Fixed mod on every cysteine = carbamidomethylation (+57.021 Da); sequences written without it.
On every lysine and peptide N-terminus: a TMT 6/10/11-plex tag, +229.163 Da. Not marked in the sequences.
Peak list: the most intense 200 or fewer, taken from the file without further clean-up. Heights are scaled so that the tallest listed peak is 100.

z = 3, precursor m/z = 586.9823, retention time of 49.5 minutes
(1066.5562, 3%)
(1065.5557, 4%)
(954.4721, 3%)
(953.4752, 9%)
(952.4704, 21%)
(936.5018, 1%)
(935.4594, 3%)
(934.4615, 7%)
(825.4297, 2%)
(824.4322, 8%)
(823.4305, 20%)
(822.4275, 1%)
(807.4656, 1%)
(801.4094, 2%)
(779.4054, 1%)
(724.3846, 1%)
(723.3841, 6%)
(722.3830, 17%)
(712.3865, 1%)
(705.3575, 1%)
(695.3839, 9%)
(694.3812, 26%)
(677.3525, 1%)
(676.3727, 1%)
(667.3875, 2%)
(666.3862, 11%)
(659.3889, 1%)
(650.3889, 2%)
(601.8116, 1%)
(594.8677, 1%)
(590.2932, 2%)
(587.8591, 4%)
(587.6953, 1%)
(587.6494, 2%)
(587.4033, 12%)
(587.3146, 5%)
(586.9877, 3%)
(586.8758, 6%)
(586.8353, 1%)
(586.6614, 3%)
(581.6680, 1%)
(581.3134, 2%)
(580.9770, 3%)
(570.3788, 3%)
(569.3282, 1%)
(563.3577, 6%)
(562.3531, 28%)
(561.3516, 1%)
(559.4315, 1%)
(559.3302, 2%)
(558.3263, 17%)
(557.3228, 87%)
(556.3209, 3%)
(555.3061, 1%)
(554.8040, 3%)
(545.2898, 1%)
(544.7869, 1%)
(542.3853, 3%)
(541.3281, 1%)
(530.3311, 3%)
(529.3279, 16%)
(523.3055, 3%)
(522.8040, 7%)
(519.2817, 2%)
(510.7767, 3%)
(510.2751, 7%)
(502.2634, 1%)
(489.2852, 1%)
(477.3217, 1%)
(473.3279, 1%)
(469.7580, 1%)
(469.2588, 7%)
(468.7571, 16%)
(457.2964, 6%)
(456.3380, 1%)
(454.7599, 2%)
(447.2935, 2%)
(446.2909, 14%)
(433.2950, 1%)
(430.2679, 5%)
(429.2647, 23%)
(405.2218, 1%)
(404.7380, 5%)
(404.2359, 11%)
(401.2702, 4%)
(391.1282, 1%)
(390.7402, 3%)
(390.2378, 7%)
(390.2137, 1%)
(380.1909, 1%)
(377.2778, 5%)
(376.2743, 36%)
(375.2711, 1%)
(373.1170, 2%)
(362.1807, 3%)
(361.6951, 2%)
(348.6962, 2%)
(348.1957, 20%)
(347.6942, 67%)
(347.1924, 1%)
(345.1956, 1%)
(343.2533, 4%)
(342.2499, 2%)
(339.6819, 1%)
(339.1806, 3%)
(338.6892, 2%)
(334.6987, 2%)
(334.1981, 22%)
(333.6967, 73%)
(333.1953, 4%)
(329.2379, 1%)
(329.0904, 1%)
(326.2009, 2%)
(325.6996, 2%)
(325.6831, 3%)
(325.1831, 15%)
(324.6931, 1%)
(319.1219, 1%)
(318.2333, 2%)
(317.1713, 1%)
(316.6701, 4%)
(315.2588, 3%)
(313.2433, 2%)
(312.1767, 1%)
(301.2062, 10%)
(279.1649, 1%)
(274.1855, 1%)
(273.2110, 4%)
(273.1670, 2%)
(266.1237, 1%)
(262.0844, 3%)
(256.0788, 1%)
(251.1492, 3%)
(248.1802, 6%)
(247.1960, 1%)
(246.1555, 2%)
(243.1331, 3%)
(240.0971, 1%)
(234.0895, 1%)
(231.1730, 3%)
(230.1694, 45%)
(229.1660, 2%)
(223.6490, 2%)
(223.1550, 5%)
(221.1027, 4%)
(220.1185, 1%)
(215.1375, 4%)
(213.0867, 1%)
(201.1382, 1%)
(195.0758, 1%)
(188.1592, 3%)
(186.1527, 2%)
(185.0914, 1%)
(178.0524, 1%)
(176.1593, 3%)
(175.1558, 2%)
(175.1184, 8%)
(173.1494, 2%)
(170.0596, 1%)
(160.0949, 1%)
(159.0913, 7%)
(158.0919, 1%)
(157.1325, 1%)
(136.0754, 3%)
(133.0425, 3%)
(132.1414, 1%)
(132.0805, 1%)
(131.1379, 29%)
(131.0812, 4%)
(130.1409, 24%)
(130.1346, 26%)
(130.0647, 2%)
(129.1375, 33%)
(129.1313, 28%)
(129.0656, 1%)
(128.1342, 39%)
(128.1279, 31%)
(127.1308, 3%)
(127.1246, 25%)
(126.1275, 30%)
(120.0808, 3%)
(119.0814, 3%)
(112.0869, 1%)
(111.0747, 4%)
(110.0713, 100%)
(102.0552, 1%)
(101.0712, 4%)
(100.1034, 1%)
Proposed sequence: AQQHIETCWK (secure)
Elemental formula: C72[13C]8H125N19[15N]2O21S; Theoretical neutral mass: 1757.9289 Da; Error: -2.2 ppm; Intensity explained: 76%; Bonds covered: 9 of 9; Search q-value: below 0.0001; Taxon: Mus musculus; Residues the ladder does not order: none
Marked peaks: 376.2743 (y1), 562.3531 (y2), 722.3830 (y3), 361.6951 (y3(2+)), 823.4305 (y4), 952.4704 (y5), 1065.5557 (y6), 601.8116 (y7(2+)), 301.2062 (b1), 429.2647 (b2), 557.3228 (b3), 694.3812 (b4), 347.6942 (b4(2+)), 807.4656 (b5), 404.2359 (b5(2+)), 936.5018 (b6), 468.7571 (b6(2+)), 519.2817 (b7(2+)), 273.1670 (y2-NH3(2+)), 705.3575 (y3-NH3), 934.4615 (y5-H2O), 676.3727 (b4-H2O), 677.3525 (b4-NH3), 338.6892 (b4-H2O(2+)), 339.1806 (b4-NH3(2+)), 510.2751 (b7-H2O(2+)), 590.2932 (b8-H2O(2+)), 273.2110 (a1), 401.2702 (a2), 529.3279 (a3), 666.3862 (a4), 580.9770 (parent-H2O(3+)), 215.1375 (int IE-CO), 223.1550 (int HI-CO), 234.0895 (int TC-CO), 243.1331 (int IE), 251.1492 (int HI), 262.0844 (int TC), 266.1237 (int QH), 362.1807 (int HIE-H2O), 373.1170 (int ETC-H2O), 380.1909 (int HIE), 391.1282 (int ETC), 101.0712 (immonium Q), 102.0552 (immonium E), 110.0713 (immonium H), 133.0425 (immonium C(cam)), 159.0913 (immonium W), 230.1694 (tag ion), 126.1275 (reporter), 127.1246 (reporter), 127.1308 (reporter), 128.1279 (reporter), 128.1342 (reporter), 129.1313 (reporter), 129.1375 (reporter), 130.1346 (reporter), 130.1409 (reporter), 131.1379 (reporter), 111.0747 (immonium H iso1), 132.1414 (reporter iso1), 160.0949 (immonium W iso1), 231.1730 (tag ion iso1), 339.6819 (b4-NH3(2+) iso1), 348.1957 (b4(2+) iso1), 348.6962 (b4(2+) iso2), 377.2778 (y1 iso1), 404.7380 (b5(2+) iso1), 430.2679 (b2 iso1), 469.2588 (b6(2+) iso1), 469.7580 (b6(2+) iso2), 510.7767 (b7-H2O(2+) iso1), 530.3311 (a3 iso1), 558.3263 (b3 iso1), 559.3302 (b3 iso2), 563.3577 (y2 iso1), 581.3134 (parent-H2O(3+) iso1), 667.3875 (a4 iso1), 695.3839 (b4 iso1), 723.3841 (y3 iso1), 724.3846 (y3 iso2), 824.4322 (y4 iso1), 825.4297 (y4 iso2), 935.4594 (y5-H2O iso1), 953.4752 (y5 iso1), 954.4721 (y5 iso2), 1066.5562 (y6 iso1)

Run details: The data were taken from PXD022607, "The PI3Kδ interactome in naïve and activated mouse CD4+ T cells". The sample originates from Mus musculus. Conditions of this sample: material: CD4+ T cell blasts; extract: streptavidin affinity purification; mixed: p110δ-AviTag vs control pull-down, unstimulated vs TCR-stimulated. Proteolytic enzyme: trypsin. Spectra from Q Exactive Plus, fragmentation method HCD.